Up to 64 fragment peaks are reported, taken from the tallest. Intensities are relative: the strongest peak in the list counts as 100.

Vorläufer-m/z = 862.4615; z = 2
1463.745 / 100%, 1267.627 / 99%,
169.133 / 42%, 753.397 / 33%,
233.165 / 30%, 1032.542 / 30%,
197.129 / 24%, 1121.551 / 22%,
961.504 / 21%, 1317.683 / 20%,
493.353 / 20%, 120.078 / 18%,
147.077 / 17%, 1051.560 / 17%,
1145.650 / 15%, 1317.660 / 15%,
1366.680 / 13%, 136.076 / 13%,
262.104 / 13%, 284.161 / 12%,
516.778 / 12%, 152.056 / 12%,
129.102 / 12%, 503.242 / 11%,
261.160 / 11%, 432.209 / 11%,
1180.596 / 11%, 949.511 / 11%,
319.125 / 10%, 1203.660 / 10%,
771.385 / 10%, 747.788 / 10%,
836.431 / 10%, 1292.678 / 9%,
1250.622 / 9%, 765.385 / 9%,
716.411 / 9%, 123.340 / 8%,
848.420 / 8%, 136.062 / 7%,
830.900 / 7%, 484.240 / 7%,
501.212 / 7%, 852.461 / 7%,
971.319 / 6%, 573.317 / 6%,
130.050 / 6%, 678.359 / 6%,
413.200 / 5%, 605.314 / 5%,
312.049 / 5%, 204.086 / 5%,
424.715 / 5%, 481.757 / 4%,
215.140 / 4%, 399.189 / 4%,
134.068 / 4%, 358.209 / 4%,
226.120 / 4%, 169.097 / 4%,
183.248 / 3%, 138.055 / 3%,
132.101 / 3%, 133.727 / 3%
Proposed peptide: LFPVSEAQVHLALGDQ (confidence 99%)
Modifications: none | Molecular formula: C78H122N20O24 | Calculated mass: 1722.8941 Da | Mass error: +8.3 ppm | Share of listed intensity explained: 60% | Organism: Homo sapiens | Precursor neutral mass: 1722.908 Da | Order not fixed by the main ion series: L1-F2, A7-Q8, H10-L11
Ions assigned: 120.08 F immonium, 130.05 y_1-NH3, 147.08 y_1, 169.13 int(PV-CO), 197.13 int(PV), 233.17 a_2, 261.16 b_2, 262.10 y_2, 284.16 int(PVS), 319.13 y_3, 358.21 b_3, 413.20 int(PVSE), 432.21 y_4, 481.76 y_9-H2O++, 484.24 int(PVSEA), 503.24 y_5, 753.40 y_7, 852.46 y_8, 1051.56 y_10, 1180.60 y_11, 1203.66 b_11-H2O, 1250.62 y_12-NH3, 1267.63 y_12, 1292.68 b_12, 1366.68 y_13, 1463.75 y_14

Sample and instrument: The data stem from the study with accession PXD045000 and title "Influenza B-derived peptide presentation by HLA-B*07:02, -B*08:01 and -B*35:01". Taxonomy: Homo sapiens. Recorded for this sample: strain: C1R.B*35:01; material: B-lymphoblastoid cells; genotype: transfected with HLA-B*35:01; treatment: uninfected; extract: HLA class I peptides immunopurified with W6/32 antibody; fraction: pool 9. Enzyme field: none; sample not digested. Instrument: Q Exactive.